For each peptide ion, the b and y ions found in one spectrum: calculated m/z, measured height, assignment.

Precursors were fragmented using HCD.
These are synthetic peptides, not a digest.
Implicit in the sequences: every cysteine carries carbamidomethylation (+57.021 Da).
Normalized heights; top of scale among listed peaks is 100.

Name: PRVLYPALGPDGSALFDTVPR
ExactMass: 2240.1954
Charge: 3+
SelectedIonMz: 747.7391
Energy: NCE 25
m_z: [175.119,272.172,363.719,371.240,399.237,455.779,466.314,472.288,484.290,587.315,590.330,629.377,637.822,662.356,666.333,697.875,722.875,734.383,754.417,797.467,806.920,847.467,910.551,918.504,944.994,967.572,1005.536,1062.558,1274.638,1331.659]
intensity: [10.1,50.5,20.8,11.9,14.7,13.8,14.6,22.0,16.4,43.3,12.3,42.6,76.5,21.4,61.6,23.5,18.3,100.0,14.4,55.2,23.7,50.0,68.3,25.3,15.9,62.9,36.7,30.6,22.4,21.4]
annotation: ["y1","y2","b6++","y3","b7++","b8++","b4","y4","b9++","y5","b11++","b5","y12++","b13++","y13++","b14++","y14++","y6","b15++","b7","y16++","y7","b8","y8","y18++","b9","y9","y10","y12","y13"]

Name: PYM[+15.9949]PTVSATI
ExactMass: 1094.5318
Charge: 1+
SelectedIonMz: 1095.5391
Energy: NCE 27
m_z: [261.123,304.187,408.159,490.287,505.212,606.259,688.388,705.328,792.360,835.423,863.397,964.444,998.486]
intensity: [6.5,0.8,87.6,2.2,2.2,23.9,100.0,73.7,24.9,22.4,34.3,26.7,1.9]
annotation: ["b2","y3","b3","y5","b4","b5","y7","b6","b7","y8","b8","b9","y9"]

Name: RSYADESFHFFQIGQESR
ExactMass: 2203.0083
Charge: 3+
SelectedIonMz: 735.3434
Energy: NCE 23
m_z: [262.151,547.239,576.274,593.268,620.773,624.810,689.358,694.307,722.310,741.860,758.336,806.381,814.878,817.416,843.389,907.418,956.411,964.485,971.940,1093.470,1111.553]
intensity: [28.7,95.9,61.9,38.4,100.0,34.6,37.8,35.6,15.6,17.1,70.6,40.8,42.5,37.2,7.6,4.9,41.2,69.6,25.3,6.6,38.0]
annotation: ["y2","b9++","y5","b5","b10++","y10++","y6","b11++","b6","y12++","b12++","y13++","b13++","y7","b14++","b15++","b8","y8","b16++","b9","y9"]

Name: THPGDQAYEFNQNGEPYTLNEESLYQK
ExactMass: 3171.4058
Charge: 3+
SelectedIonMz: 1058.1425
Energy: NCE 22
m_z: [147.113,239.114,275.171,438.235,508.215,551.319,573.746,630.768,636.274,638.351,694.341,694.797,707.311,742.867,751.818,767.393,780.329,807.388,844.850,870.374,892.921,893.377,896.436,956.950,974.908,999.417,1010.479,1013.971,1025.432,1081.974,1087.505,1123.563,1138.996,1146.485,1152.027,1203.517,1224.611,1260.528,1268.038,1387.674,1388.587,1390.620,1484.727,1502.630,1559.651,1613.769,1670.791,1688.694,1784.834]
intensity: [3.6,9.6,5.2,11.3,2.2,3.9,1.4,2.9,2.7,6.5,1.1,8.8,5.4,100.0,12.4,5.7,15.7,2.4,62.8,10.4,1.9,4.6,5.7,3.9,3.5,12.4,21.0,1.7,3.7,1.8,2.2,9.9,0.9,10.8,1.1,1.5,13.2,5.9,1.2,3.7,7.3,0.9,70.9,3.0,1.8,1.5,4.3,19.2,1.7]
annotation: ["y1","b2","y2","y3","b5","y4","b10++","b11++","b6","y5","y11++","b12++","b7","y12++","b13++","y6","b14++","y13++","b15++","b8","y15++","b16++","y7","y16++","b17++","b9","y8","y17++","b18++","b19++","y18++","y9","b20++","b10","y19++","b21++","y10","b11","b22++","y11","b12","y23++","y12","b13","b14","y13","y14","b15","y15"]

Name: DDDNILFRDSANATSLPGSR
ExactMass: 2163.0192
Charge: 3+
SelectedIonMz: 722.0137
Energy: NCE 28
m_z: [175.119,208.616,231.061,319.172,346.088,416.225,460.131,529.309,552.751,573.215,596.267,616.341,631.786,666.337,686.299,688.807,717.389,724.326,739.871,774.850,788.426,796.413,818.366,833.368,852.955,902.469,909.977,967.490,973.506,989.469,1060.538,1104.496,1175.565,1191.528,1262.565,1376.608,1447.645]
intensity: [2.5,7.9,11.7,1.2,8.8,70.5,27.2,15.9,2.1,24.8,2.4,57.1,1.3,15.9,4.3,4.1,58.4,15.6,37.8,1.2,30.3,100.0,1.0,2.1,17.5,17.2,11.0,6.7,2.4,3.4,1.2,2.3,2.2,4.0,11.3,3.0,1.3]
annotation: ["y1","y4++","b2","y3","b3","y4","b4","y5","b9++","b5","b10++","y6","b11++","y13++","b6","b12++","y7","b13++","y14++","b14++","y8","y15++","b15++","b7","y16++","y9","y17++","y18++","y10","b8","y11","b9","y12","b10","b11","b12","b13"]

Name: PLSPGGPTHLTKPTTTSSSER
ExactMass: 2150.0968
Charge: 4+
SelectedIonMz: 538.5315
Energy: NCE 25
m_z: [175.119,211.144,283.132,298.176,333.656,391.194,422.719,462.258,478.226,479.261,482.251,483.230,495.940,509.272,529.623,529.785,547.278,548.285,558.633,565.258,567.292,586.299,593.833,597.802,618.650,647.661,654.344,666.305,685.355,707.372,722.873,767.353,850.434,868.401,878.945,927.471,965.453]
intensity: [2.3,23.9,0.6,16.8,1.0,1.3,3.6,1.5,2.9,1.5,5.7,5.8,1.9,1.7,1.1,13.0,2.5,1.2,1.0,6.6,1.4,4.7,0.7,3.9,63.2,100.0,6.0,4.8,7.0,1.8,2.9,2.9,0.8,0.8,3.2,1.6,3.2]
annotation: ["y1","b2","y5++","b3","y6++","y3","b9++","b14+++","y4","b10++","y13+++","y9++","b15+++","b6","b16+++","b11++","y10++","y15+++","b17+++","y5","y16+++","y17+++","b12++","y11++","y18+++","y19+++","y12++","y6","y20+++","b8","y13++","y7","y16++","y8","y17++","y18++","y9"]

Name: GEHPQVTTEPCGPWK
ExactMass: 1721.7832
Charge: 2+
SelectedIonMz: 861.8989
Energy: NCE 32
m_z: [147.113,324.130,430.245,487.266,549.242,647.297,648.310,700.337,744.350,749.358,768.867,873.392,974.440,979.448,1075.488,1174.556,1236.531,1293.553,1302.615,1399.667]
intensity: [7.3,100.0,10.3,20.3,7.2,6.6,14.1,21.3,77.1,6.7,16.8,10.3,12.5,20.3,34.5,19.5,7.0,10.2,8.0,70.8]
annotation: ["y1","b3","y3","y4","b5","y5","b6","y12++","y6","b7","y13++","y7","y8","b9","y9","y10","b11","b12","y11","y12"]

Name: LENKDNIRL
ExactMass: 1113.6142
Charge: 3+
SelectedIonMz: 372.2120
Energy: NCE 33
m_z: [132.102,243.134,243.140,288.203,379.730,401.287,436.751,492.267,501.272,515.330,630.357,758.452,872.495]
intensity: [3.5,4.5,4.5,25.6,18.8,17.2,10.6,23.7,2.2,54.1,100.0,24.8,1.6]
annotation: ["y1","b2","b4++","y2","y6++","y3","y7++","b8++","y8++","y4","y5","y6","y7"]

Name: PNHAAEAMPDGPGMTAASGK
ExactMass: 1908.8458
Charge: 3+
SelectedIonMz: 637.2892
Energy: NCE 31
m_z: [147.113,204.134,291.166,310.643,346.162,349.162,362.203,410.205,420.199,433.241,438.716,491.236,534.288,544.756,546.232,620.279,665.329,691.316,722.350,819.403,822.356,876.424,991.451,1088.504,1091.458]
intensity: [10.2,10.1,13.4,7.6,26.4,7.8,8.5,32.5,9.3,8.2,8.0,9.4,22.2,100.0,7.0,20.3,12.6,97.2,21.5,31.4,72.5,45.6,25.5,45.1,8.9]
annotation: ["y1","y2","y3","b6++","b7++","b3","y4","y9++","b4","y5","y10++","b5","y6","y12++","b11++","b6","y7","b7","y8","y9","b8","y10","y11","y12","b11"]

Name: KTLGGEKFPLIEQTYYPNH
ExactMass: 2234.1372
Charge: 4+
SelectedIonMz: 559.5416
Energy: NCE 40
m_z: [156.077,184.090,230.150,265.622,270.120,343.234,367.172,400.255,431.245,457.277,479.771,530.236,536.313,586.320,592.856,657.377,693.299,714.414,794.347,861.483,1071.620]
intensity: [100.0,3.8,5.9,1.5,24.1,2.6,97.0,1.5,7.7,2.1,8.7,33.9,22.3,10.7,6.3,2.4,6.3,8.6,4.0,8.4,3.0]
annotation: ["y1","y3++","b2","y4++","y2","b3","y3","b4","b8++","b5","b9++","y4","b10++","b6","b11++","b12++","y5","b7","y6","b8","b10"]

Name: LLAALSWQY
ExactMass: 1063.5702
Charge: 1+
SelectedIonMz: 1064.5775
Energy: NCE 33
m_z: [227.175,298.213,310.140,369.250,482.334,496.219,569.366,696.335]
intensity: [33.3,80.1,51.3,100.0,16.6,18.0,21.1,17.1]
annotation: ["b2","b3","y2","b4","b5","y3","b6","y5"]